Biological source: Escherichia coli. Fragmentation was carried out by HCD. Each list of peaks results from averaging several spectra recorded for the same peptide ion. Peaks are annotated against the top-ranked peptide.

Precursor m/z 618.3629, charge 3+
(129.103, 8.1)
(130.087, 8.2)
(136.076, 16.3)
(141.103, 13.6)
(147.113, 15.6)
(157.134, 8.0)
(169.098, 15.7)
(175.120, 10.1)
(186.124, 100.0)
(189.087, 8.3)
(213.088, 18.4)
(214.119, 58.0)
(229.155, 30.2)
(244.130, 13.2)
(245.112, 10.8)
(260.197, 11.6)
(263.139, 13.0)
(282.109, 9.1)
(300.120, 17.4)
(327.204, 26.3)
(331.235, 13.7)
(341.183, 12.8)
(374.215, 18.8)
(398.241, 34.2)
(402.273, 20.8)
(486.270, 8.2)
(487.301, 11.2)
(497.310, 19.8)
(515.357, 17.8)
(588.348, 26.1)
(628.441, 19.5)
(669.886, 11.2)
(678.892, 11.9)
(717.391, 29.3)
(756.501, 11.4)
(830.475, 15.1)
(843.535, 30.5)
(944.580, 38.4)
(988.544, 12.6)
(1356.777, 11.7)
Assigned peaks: y1-H2O+ (129.103) | y1-NH3+ (130.087) | y1+ (147.113) | a2+ (186.124) | int(TS) (189.087) | int(PD) (213.088) | b2+ (214.119) | y2+ (260.197) | int(PDS-H2O) (282.109) | int(PDS) (300.120) | b3+ (327.204) | y3+ (331.235) | b4+ (398.241) | y4+ (402.273) | b5+ (497.310) | y5+ (515.357) | y6+ (628.441) | y13-H2O++ (669.886) | y13++ (678.892) | y7+ (756.501) | y8+ (843.535) | y9+ (944.580) | y13+ (1356.777)
Possible identities: {"NVIAVPDSLTSQLLAALK": "very high, 99%"}
Mods: none
Calculated monoisotopic mass: 1852.0670 Da
Source protein: USG-1 protein (usg, P08390)
Order not shown by the fragments: N1-V2, P6-L9